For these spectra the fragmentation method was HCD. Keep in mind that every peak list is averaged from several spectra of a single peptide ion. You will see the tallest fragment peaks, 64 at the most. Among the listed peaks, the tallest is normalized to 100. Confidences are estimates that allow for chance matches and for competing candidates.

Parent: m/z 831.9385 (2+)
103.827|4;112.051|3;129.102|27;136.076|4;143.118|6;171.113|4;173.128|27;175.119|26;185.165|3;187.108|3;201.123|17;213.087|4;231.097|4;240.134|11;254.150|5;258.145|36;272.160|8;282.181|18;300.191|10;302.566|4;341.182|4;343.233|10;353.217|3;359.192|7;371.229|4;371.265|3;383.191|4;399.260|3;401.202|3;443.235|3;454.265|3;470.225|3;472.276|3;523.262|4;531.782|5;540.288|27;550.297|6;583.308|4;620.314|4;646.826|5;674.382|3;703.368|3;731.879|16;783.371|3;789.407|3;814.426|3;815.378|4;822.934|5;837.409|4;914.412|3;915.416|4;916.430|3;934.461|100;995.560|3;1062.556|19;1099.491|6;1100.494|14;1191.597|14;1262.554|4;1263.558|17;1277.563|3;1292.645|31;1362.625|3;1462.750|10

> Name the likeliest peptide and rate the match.
TVGITEKPSAEFLDR
Match confidence: near certain

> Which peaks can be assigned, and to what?
934.461 y8, 258.145 b3, 1292.645 y11, 173.128 a2, 175.119 y1, 1062.556 y9, 201.123 b2, 731.879 y13^2, 1191.597 y10, 240.134 b3-H2O, 1462.750 y13, 343.233 a4, 272.160 int GIT, 359.192 int TEK, 143.118 int GI-CO, 550.297 y4, 254.150 int GIT-H2O, 531.782 y9^2, 646.826 y11^2, 822.934 precursor-H2O^2, 231.097 int TE, 341.182 int TEK-H2O, 371.229 b4, 837.409 y7, 583.308 b6-H2O, 171.113 int GI, 213.087 int TE-H2O, 454.265 b5-H2O, 703.368 y12^2, 472.276 b5, 401.202 int GITE, 353.217 b4-H2O

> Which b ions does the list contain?
b2, b3, b4 and b5.

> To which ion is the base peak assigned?
m/z 934.461 represents y8, namely the last 8 residues (PSAEFLDR), charge 1+.

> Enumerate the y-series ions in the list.
y1, y4, y7, y8, y9, y10, y11, y12 and y13.